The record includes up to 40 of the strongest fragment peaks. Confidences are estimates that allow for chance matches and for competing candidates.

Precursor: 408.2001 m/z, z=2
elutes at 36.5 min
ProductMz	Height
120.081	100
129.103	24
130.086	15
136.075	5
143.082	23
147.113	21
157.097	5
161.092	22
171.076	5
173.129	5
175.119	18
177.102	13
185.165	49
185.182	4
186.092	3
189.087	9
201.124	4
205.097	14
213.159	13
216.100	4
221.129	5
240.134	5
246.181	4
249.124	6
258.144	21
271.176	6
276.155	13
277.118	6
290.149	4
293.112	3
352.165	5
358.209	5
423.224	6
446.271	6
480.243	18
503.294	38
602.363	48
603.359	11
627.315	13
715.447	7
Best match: STFGFEK (0.99)
Modifications: none; Formula: C38H54N8O12; Error: -0.6 ppm; Intensity explained: 54%; Cleavages seen: 5 of 6; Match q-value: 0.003; Neutral mass: 814.386 Da; Specificity: one end was not made by the enzyme; Order not fixed by the main ion series: S1-T2
Interpreted peaks: 147.113 (y1), 276.155 (y2), 423.224 (y3), 480.243 (y4), 627.315 (y5), 189.087 (b2), 129.103 (y1-H2O), 130.086 (y1-NH3), 258.144 (y2-H2O), 171.076 (b2-H2O), 161.092 (a2), 177.102 (internal FG-CO), 205.097 (internal FG), 221.129 (internal TF-CO), 249.124 (internal TF), 277.118 (internal FE), 352.165 (internal FGF), 120.081 (immonium F)

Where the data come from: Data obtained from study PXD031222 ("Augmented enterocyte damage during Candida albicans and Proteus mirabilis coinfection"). Species listed for the study: Candida albicans and Proteus mirabilis HI4320. Recorded for this sample: strain: HI4320; medium: KBM cell culture medium; treatment: none (unconditioned medium); time: 5 h. The protein sample was treated with trypsin for digestion. Spectra were acquired on Q Exactive HF.